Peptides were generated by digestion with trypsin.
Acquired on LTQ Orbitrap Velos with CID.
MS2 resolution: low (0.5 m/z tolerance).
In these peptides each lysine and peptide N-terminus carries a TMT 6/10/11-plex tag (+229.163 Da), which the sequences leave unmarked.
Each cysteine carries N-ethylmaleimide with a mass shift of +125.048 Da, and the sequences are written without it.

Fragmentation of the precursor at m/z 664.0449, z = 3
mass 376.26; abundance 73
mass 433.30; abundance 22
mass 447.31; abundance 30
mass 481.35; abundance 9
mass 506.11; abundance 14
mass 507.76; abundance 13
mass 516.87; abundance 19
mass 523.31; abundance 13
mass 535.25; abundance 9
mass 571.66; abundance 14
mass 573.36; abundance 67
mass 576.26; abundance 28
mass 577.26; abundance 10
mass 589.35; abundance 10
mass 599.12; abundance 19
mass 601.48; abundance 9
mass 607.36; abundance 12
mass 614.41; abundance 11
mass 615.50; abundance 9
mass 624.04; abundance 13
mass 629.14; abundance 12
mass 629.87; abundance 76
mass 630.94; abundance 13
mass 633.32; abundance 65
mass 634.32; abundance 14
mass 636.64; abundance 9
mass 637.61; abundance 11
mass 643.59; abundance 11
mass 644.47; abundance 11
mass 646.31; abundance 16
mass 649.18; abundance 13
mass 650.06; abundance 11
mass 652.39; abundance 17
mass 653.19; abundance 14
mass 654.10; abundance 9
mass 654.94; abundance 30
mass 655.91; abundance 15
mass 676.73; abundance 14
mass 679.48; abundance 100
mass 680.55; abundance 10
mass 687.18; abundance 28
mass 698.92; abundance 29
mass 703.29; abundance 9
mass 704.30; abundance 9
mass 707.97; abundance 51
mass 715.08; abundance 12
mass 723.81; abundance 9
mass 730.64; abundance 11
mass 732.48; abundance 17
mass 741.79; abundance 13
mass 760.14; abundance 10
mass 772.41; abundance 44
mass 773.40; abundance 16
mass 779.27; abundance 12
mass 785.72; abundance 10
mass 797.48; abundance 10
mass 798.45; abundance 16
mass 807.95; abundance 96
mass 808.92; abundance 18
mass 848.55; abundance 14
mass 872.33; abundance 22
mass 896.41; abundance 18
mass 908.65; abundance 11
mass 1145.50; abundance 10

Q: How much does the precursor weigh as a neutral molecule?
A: Take the m/z, subtract 1.00728, multiply what remains by 3, and you get 1989.113 Da.

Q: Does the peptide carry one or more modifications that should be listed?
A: No, none to report.

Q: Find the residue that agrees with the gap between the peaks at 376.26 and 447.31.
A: The peaks are 71.05 apart, matching alanine (A) with residue mass 71.04.

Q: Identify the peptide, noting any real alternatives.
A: CMALSTAILVGEAK, high

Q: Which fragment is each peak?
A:
y1: 376.26
y2: 447.31
b7^2+: 516.87
b8^2+: 573.36
y3: 576.26
y3 13C: 577.26
b2: 589.35
b9^2+: 629.87
y4: 633.32
y4 13C: 634.32
b10^2+: 679.48
b11^2+: 707.97
y5: 732.48
b12^2+: 772.41
b13^2+: 807.95
b8: 1145.50

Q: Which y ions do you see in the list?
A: y1, y2, y3, y4 and y5.

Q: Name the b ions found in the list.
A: b2, b7, b8, b9, b10, b11, b12 and b13.

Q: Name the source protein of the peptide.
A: Methylmalonate-semialdehyde/malonate-semialdehyde dehydrogenase [acylating], mitochondrial (Aldh6a1, Q9EQ20), residues 317 to 330.